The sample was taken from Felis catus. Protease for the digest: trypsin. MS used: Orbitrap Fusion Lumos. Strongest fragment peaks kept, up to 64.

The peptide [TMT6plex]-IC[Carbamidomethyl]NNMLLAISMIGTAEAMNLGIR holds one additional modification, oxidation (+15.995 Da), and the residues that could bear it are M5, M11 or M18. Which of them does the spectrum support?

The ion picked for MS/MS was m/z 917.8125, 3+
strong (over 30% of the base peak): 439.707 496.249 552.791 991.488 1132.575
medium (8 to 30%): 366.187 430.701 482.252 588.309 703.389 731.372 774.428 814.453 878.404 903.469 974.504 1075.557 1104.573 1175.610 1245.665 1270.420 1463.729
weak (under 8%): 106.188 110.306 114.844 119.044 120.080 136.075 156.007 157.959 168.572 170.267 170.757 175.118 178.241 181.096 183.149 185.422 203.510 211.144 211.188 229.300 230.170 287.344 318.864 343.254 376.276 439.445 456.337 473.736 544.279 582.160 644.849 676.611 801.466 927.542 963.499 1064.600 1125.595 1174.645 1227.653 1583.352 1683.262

M5 accounts for b(5) at 878.404, b(6) at 991.488 and b(8) at 1175.610, which M11 cannot do. The observation of b(5) at 878.404, b(6) at 991.488 and y(11) at 1132.575 is consistent with M5 and inconsistent with M18. So it is M5: [TMT6plex]-IC[Carbamidomethyl]NNM[Oxidation]LLAISMIGTAEAMNLGIR.

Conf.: 99%
Peak annotations: 175.118: y(1); 703.389: y(6); 774.428: y(7); 903.469: y(8); 974.504: y(9); 1075.557: y(10); 1132.575: y(11); 1245.665: y(12); 1463.729: y(14); 343.254: b(1); 731.372: b(4); 878.404: b(5); 991.488: b(6); 1104.573: b(7); 1175.610: b(8); 1227.653: y(12)-H2O; 963.499: a(6); 230.170: whole tag